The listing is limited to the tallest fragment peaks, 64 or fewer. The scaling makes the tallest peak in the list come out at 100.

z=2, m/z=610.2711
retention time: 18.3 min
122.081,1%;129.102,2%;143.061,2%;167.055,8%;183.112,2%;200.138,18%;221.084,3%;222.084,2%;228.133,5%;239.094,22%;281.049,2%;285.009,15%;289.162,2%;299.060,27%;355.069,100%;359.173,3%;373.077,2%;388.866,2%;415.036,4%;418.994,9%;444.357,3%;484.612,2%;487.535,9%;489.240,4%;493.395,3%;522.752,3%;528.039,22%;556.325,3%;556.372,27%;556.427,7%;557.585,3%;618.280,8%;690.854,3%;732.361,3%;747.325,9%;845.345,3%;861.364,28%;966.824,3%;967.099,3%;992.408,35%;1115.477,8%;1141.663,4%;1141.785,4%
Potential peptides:
  NLMNEEAENR (firm)
Modified residues: none
Elemental formula: C47H78N16O20S
Monoisotopic mass: 1218.5299 Da
Error: -1.8 ppm
Matched intensity: 26%
Backbone bonds with an ion: 6 of 9
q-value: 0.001
Protein's organism: Spironucleus salmonicida
Measured neutral mass: 1218.528 Da
Order taken from the database: N1-L2, A7-E8, N9-R10
Assignments: a2 (200.138), b2 (228.133), y2 (289.162), b3 (359.173), y4 (489.240), y5 (618.280), y6 (747.325), y7 (861.364), y8 (992.408)

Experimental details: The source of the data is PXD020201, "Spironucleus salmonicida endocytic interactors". The sample derives from Spironucleus salmonicida. Sample details: extract: native anti-HA co-immunoprecipitation eluate. The protease used was trypsin. For these measurements the instrument was Orbitrap Fusion Lumos.